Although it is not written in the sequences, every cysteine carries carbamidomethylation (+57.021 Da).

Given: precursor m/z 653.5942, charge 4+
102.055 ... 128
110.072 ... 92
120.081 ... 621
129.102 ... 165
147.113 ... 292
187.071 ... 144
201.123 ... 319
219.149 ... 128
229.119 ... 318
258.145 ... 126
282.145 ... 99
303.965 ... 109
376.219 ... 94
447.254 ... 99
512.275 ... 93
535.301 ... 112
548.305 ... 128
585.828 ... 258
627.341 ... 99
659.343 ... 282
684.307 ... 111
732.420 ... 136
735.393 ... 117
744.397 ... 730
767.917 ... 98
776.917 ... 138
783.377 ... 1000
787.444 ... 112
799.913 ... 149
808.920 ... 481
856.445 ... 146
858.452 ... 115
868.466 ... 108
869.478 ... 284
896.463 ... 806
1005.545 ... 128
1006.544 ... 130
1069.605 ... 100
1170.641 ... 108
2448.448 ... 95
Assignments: 147.113 -> y1 +K; 376.219 -> y3 +TQ; 447.254 -> y4 +A; 548.305 -> y5 +T; 732.420 -> y7 +AI; 869.478 -> y8 +H; 1069.605 -> y10 +TV; 535.301 -> y10^2+; 1170.641 -> y11 +T; 585.828 -> y11^2+; 659.343 -> y12^2+ +M(ox); 744.397 -> y14^2+ +GL; 808.920 -> y15^2+ +E; 858.452 -> y16^2+ +V; 783.377 -> b7; 896.463 -> b8 +I; 129.102 -> y1-H2O; 258.145 -> y2-NH3; 627.341 -> y12-CH4SO^2+; 735.393 -> y14-H2O^2+; 776.917 -> y15-CH4SO^2+; 799.913 -> y15-H2O^2+; 868.466 -> a8; 187.071 -> internal EG; 201.123 -> internal TV; 229.119 -> internal VE; 102.055 -> E immonium; 110.072 -> H immonium; 120.081 -> F immonium
Top candidate: VIHDNFGIVEGLM(ox)TTVHAITATQK [near certain]
Error: +0.0 ppm
Observed mass: 2610.348 Da
Residues the ladder does not order: V1-G7, G11-L12, T15-V16, A18-I19, T22-Q23

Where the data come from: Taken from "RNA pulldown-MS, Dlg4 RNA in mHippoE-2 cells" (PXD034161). Species sampled: Mus musculus. Sample details: strain: mHippoE-2; material: hippocampal cell line lysate; extract: RNA pulldown, streptavidin-agarose, biotin elution. Protease used: trypsin. The data come from Q Exactive HF.